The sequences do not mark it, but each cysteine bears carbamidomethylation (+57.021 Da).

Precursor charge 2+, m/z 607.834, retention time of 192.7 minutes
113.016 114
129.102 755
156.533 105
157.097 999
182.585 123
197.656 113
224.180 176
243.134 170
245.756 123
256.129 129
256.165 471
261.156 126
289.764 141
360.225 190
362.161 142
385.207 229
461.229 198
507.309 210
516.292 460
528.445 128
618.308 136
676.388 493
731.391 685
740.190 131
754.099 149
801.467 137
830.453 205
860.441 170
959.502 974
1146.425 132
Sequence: (+43.01)-LVEVIEEVNK
Certainty: confident
PTMs: carbamylation on the N-terminus
Source protein: Shootin-1 (SHTN1, A0MZ66)
Observed mass: 1213.653 Da
Peak assignments: 129.102 -> a1+, 157.097 -> b1+, 243.134 -> internal-IE, 256.165 -> b2+, 261.156 -> y2+, 360.225 -> y3+, 385.207 -> b3+, 618.308 -> y5+, 731.391 -> y6+, 830.453 -> y7+, 959.502 -> y8+

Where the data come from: The sample comes from Homo sapiens. The sample: material: cells; strain: 143B.TK- and its rho0 derivative (mixed); method: SILAC labelling, Q Exactive; silac mix: rho0 cells versus parental 143B.TK- cells. Protease used: trypsin. Fragmentation was done with HCD.